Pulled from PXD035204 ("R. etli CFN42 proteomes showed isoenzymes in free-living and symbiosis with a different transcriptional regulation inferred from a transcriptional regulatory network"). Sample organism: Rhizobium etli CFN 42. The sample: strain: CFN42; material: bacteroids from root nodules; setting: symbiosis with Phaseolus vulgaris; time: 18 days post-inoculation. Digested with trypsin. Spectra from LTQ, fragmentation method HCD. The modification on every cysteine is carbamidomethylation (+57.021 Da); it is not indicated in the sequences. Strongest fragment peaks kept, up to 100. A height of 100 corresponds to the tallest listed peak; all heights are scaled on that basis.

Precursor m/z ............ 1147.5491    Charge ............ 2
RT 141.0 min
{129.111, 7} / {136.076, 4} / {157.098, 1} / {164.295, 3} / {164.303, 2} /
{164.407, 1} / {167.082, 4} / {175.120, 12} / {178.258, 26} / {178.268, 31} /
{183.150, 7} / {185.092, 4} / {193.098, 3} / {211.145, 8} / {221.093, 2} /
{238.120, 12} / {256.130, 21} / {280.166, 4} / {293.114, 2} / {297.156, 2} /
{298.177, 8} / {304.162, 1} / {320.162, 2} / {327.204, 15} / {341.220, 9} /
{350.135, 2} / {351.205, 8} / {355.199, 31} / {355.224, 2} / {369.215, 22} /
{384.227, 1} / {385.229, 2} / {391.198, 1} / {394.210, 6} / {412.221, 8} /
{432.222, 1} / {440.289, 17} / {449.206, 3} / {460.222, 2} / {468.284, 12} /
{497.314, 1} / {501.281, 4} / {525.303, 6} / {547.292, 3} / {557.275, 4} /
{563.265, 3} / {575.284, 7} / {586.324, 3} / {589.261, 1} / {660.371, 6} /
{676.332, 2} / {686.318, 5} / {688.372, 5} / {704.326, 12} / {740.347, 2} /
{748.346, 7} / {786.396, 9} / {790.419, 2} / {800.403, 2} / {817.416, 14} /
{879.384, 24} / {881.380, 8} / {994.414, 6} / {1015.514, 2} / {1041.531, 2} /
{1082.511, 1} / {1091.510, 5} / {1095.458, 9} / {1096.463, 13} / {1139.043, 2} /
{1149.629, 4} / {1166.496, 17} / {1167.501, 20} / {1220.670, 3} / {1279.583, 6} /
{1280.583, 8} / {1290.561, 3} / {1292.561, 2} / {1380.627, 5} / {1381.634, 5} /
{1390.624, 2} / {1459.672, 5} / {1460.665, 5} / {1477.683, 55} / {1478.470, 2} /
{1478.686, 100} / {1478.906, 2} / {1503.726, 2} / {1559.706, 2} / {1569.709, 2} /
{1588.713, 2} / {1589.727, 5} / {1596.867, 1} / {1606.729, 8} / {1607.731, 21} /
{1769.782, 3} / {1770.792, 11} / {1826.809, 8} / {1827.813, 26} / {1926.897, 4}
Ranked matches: {"IPSAVGYQ(deam)PTLATDMGQMQER": "99%"}
PTMs: deamidation on Q8
Elemental formula: C97H156N26O34S2
Explained intensity: 53%
Cleavages seen: 18 of 20
Measured neutral mass: 2293.084 Da
Order not shown by the fragments: I1-P2, G16-Q17
Identified fragments: imm Y at 136.076, y(1) at 175.120, a(2) at 183.150, b(2) at 211.145, int PSA-H2O at 238.120, int PSA at 256.130, b(3)-H2O at 280.166, b(3) at 298.177, y(2) at 304.162, int VGY at 320.162, a(4) at 341.220, int GYQ(deam) at 350.135, b(4)-H2O at 351.205, int PSAV at 355.199, b(4) at 369.215, int AVGY at 391.198, int PSAVG at 412.221, y(3) at 432.222, a(5) at 440.289, int VGYQ(deam) at 449.206, b(5) at 468.284, a(6) at 497.314, b(6) at 525.303, y(4) at 563.265, int PSAVGY at 575.284, a(7) at 660.371, b(7) at 688.372, y(6) at 748.346, b(8) at 817.416, y(7) at 879.384, y(8) at 994.414, b(10) at 1015.514, y(9) at 1095.458, p-NH3^2 at 1139.043, y(10) at 1166.496, y(10)+i at 1167.501, y(11) at 1279.583, y(11)+i at 1280.583, y(12) at 1380.627, y(12)+i at 1381.634, y(13)-H2O at 1459.672, y(13)-NH3 at 1460.665, y(13) at 1477.683, y(14)-H2O at 1588.713, y(14) at 1606.729, y(15) at 1769.782, y(16) at 1826.809